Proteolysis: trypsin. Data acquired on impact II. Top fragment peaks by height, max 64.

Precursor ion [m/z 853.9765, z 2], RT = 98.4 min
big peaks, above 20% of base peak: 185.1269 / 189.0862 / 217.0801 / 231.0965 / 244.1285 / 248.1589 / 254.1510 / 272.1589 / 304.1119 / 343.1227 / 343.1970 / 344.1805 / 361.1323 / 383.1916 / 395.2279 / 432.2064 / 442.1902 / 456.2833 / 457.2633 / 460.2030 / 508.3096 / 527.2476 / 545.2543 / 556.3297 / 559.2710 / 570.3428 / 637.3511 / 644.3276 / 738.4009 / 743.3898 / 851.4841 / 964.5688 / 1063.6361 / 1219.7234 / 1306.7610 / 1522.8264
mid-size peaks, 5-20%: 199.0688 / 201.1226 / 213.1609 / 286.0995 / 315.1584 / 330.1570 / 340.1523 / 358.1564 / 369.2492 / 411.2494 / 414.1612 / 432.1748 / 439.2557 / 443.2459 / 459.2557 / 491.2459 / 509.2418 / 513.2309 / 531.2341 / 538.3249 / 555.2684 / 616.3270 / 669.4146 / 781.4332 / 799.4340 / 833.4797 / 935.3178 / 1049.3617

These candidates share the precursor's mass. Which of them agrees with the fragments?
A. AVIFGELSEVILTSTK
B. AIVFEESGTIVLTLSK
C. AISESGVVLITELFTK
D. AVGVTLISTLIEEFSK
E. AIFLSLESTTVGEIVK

Choice C, AISESGVVLITELFTK.

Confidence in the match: 99%
Fragment matches:
248.1589	y(2)
395.2279	y(3)
508.3096	y(4)
637.3511	y(5)
738.4009	y(6)
851.4841	y(7)
964.5688	y(8)
1063.6361	y(9)
1219.7234	y(11)
1306.7610	y(12)
1522.8264	y(14)
185.1269	b(2)
272.1589	b(3)
545.2543	b(6)
644.3276	b(7)
743.3898	b(8)
833.4797	y(7)-H2O
254.1510	b(3)-H2O
383.1916	b(4)-H2O
527.2476	b(6)-H2O
616.3270	a(7)
189.0862	internal SE-CO
199.0688	internal SE-H2O
201.1226	internal IS
213.1609	internal VL
217.0801	internal SE
231.0965	internal TE
244.1285	internal SGV
286.0995	internal SES-H2O
304.1119	internal SES
343.1970	internal SGVV
344.1805	internal ITE
361.1323	internal SESG
369.2492	internal GVVL
457.2633	internal LITE
491.2459	internal TELF